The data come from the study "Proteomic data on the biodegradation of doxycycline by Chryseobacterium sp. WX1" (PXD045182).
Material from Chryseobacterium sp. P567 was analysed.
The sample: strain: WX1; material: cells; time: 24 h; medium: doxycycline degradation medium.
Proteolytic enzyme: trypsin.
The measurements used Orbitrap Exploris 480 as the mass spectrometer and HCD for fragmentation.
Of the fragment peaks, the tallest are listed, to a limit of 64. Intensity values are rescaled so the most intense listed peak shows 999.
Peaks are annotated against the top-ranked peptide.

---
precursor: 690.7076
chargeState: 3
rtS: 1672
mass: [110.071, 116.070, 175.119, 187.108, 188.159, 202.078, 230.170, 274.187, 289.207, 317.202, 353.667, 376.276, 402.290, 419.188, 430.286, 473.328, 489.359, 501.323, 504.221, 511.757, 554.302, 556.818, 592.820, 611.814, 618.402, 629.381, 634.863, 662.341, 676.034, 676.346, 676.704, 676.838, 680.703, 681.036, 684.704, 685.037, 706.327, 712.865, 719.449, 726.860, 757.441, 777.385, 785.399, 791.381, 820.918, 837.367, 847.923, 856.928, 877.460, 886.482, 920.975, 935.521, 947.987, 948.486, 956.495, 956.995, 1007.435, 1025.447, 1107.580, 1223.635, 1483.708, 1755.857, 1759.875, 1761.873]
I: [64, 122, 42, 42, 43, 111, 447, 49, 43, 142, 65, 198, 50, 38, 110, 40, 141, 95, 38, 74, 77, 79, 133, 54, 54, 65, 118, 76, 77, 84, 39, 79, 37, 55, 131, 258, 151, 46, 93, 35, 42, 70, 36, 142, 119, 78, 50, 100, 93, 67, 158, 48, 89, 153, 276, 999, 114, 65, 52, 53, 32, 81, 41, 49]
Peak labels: no ion series assigned
Suggested sequence: unknown
Neutral mass: 2069.101 Da